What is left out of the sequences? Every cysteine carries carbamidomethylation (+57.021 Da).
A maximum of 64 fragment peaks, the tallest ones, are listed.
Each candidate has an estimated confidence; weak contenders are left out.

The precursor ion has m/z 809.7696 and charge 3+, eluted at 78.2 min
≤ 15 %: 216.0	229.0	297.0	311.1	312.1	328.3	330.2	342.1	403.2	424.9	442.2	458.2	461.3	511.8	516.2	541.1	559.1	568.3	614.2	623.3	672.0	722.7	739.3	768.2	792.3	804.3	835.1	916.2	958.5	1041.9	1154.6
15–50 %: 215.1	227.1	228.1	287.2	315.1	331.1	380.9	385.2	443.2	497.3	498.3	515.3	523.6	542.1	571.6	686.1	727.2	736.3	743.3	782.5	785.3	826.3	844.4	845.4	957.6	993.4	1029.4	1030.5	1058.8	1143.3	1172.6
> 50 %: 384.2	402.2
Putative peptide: LITNDEVEDILNTLTEVLPTGK
Match probability: 0.99
Next best: none close
Explained intensity: 39% | Cleavages seen: 12 of 21 | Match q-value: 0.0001 | Protein's organism: Bacillus subtilis | Neutral mass: 2426.287 Da | Residues the ladder does not order: D5-V7, E8-D9, N12-T13, P19-K22
Assigned peaks: y4+ = 402.2, y5+ = 515.3, b9+ = 1029.4, b2+ = 227.1, y8+ = 844.4, b9+ isotope = 1030.5, b13++ = 736.3, y5-H2O+ = 497.3, y7+ = 743.3, y11+ = 1172.6, y9+ = 957.6, y18++ = 993.4, b7+ = 785.3, y3-H2O+ = 287.2, y4+ isotope = 403.2, y6+ = 614.2, y5+ isotope = 516.2, b14++ = 792.3, b4+ = 442.2, b3+ = 328.3, y9+ isotope = 958.5

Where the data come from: Species of origin: Bacillus subtilis subsp. subtilis NCIB 3610 = ATCC 6051 = DSM 10. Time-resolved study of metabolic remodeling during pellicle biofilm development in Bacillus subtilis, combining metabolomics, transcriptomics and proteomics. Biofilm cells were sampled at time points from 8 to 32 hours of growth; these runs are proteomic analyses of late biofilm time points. The sample: strain: NCIB 3610; material: pellicle biofilm cells; time: 28 h. Digestion enzyme: trypsin. The data were collected using HCD fragmentation. Fragment masses are of low resolution, good to about 0.5 m/z.